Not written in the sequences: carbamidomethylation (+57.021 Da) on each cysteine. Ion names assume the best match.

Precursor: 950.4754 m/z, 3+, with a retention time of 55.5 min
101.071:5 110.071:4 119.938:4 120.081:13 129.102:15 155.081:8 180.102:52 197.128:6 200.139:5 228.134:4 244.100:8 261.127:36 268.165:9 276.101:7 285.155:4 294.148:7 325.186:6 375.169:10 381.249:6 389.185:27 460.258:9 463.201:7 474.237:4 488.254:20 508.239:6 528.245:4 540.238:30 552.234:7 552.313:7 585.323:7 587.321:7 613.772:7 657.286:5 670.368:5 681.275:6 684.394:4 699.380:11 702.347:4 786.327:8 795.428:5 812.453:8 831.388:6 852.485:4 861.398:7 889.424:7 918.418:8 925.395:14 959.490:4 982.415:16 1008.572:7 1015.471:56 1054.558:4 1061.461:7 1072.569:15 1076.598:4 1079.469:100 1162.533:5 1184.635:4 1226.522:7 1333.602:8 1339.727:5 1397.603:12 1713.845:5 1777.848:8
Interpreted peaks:
y2 +M(+15.99)K: 294.148
y4 +EE: 552.234
y5 +E: 681.275
y7 +PF: 925.395
y7++: 463.201
y8 +G: 982.415
y9 +P: 1079.469
y9++: 540.238
y10++ +F: 613.772
y12 +GN: 1397.603
y16: 1777.848
y16++: 889.424
b2 +IM(+15.99): 261.127
b3 +Q: 389.185
b4 +V: 488.254
b5 +V: 587.321
b6 +D: 702.347
b7 +E: 831.388
b8 +K: 959.490
b9 +L: 1072.569
b12 +PGL: 1339.727
b12++: 670.368
y1-H2O: 129.102
y7-CH4SO: 861.398
y8-CH4SO: 918.418
y9-CH4SO: 1015.471
y9-H2O: 1061.461
y9-CH4SO++: 508.239
y10-CH4SO: 1162.533
y12-CH4SO: 1333.602
y16-CH4SO: 1713.845
b2-CH4SO: 197.128
b3-CH4SO: 325.186
b9-CH4SO: 1008.572
b9-H2O: 1054.558
a4: 460.258
internal-PG: 155.081
internal-QV-CO: 200.139
internal-QV: 228.134
internal-LPG: 268.165
internal-M(+15.99)Q: 276.101
internal-LGN: 285.155
internal-M(+15.99)QV: 375.169
internal-LPGL: 381.249
internal-M(+15.99)QVV: 474.237
internal-PGPFE: 528.245
internal-PGLLGN: 552.313
internal-PGPFEE: 657.286
imm Q: 101.071
imm F: 120.081
Plausible peptides:
#1 IM(+15.99)QVVDEKLPGLLGNFPGPFEEEM(+15.99)K, probability 0.99
Chemical formula: C128H201N29O40S2
Theoretical neutral mass: 2848.4027 Da
Error: +0.6 ppm
Bonds covered: 17 of 24
Species: Homo sapiens

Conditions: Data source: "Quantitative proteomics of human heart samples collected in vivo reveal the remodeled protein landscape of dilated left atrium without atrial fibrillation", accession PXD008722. The specimen is from Homo sapiens. Cleaved with trypsin. MS instrument: Q Exactive | fragmentation: HCD.